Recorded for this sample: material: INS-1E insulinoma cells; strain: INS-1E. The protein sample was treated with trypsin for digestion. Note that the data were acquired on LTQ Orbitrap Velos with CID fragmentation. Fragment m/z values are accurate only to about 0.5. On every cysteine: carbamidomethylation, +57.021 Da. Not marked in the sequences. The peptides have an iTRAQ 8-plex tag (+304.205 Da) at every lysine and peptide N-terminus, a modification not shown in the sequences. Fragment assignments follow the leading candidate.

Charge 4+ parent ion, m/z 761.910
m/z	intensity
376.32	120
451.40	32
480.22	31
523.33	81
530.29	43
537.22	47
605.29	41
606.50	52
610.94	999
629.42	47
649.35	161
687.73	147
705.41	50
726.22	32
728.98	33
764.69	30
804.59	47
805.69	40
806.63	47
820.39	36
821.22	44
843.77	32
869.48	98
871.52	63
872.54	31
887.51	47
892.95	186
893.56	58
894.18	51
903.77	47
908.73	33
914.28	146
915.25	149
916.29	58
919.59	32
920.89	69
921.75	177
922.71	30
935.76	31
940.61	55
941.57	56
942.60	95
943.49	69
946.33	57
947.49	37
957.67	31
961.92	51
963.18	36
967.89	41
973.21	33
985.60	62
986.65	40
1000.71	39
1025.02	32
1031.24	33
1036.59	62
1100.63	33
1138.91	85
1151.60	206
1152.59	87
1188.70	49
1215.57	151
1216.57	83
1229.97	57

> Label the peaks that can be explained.
m/z 610.94: y12 3+
m/z 649.35: y13 3+
m/z 1215.57: b8
m/z 687.73: y14 3+
m/z 376.32: b1
m/z 1138.91: y16 2+
m/z 1216.57: b8 isotope
m/z 523.33: b2
m/z 871.52: y7
m/z 985.60: b6
m/z 629.42: y5
m/z 530.29: y4
m/z 986.65: b6 isotope
m/z 1000.71: y8
m/z 973.21: y13 2+
m/z 1100.63: b7
m/z 872.54: y7 isotope

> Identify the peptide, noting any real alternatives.
AFM(ox)VTDDDIRKQEELVQQVR
How sure: 99%

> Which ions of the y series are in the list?
y4, y5, y7, y8, y12, y13, y14 and y16.

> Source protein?
Methyl-CpG binding domain protein 3 (Mbd3, F7EY92, Rattus norvegicus), residues 245 to 264; it is shared, with other genes numbering 1.

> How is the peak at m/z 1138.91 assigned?
The peak at m/z 1138.91 is assigned to y16 2+, which represents the last 16 residues (TDDDIRKQEELVQQVR), charge 2+.